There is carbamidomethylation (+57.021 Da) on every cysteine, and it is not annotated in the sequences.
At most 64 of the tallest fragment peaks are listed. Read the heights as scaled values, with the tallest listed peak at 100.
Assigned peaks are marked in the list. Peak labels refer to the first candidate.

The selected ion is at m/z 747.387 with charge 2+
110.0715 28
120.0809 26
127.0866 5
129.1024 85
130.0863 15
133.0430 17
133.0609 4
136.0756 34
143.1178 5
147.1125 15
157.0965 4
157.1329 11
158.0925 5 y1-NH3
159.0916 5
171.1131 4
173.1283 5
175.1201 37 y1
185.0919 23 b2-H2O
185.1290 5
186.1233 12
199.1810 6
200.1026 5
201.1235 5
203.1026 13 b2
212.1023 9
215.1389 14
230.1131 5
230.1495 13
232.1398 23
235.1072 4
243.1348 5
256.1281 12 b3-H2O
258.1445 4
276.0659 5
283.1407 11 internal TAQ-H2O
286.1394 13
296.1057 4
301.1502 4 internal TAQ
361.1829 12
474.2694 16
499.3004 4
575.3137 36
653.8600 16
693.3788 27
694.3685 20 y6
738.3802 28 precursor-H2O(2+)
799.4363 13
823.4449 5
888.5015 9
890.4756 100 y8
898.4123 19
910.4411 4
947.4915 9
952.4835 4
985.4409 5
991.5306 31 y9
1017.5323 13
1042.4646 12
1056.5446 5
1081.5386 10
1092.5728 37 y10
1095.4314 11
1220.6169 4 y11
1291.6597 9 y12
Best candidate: TTAQTTPVSSLMTR - 0.99
Calculated mass: 1492.7555 Da
Share of listed intensity explained: 35%
Bonds covered: 7 of 13
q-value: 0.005
Source protein: CAP-Gly domain-containing protein (DPMN_007146, A0A9D4MVN1)
Organism: Dreissena polymorpha
Order not shown by the fragments: P7-V8, S9-T13

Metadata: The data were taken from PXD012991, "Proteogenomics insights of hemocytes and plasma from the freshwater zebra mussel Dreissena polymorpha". Organism of origin: Dreissena polymorpha. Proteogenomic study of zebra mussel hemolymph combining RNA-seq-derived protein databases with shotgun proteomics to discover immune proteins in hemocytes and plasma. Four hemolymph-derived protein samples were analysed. Proteolysis: trypsin. For these measurements the instrument was Q Exactive.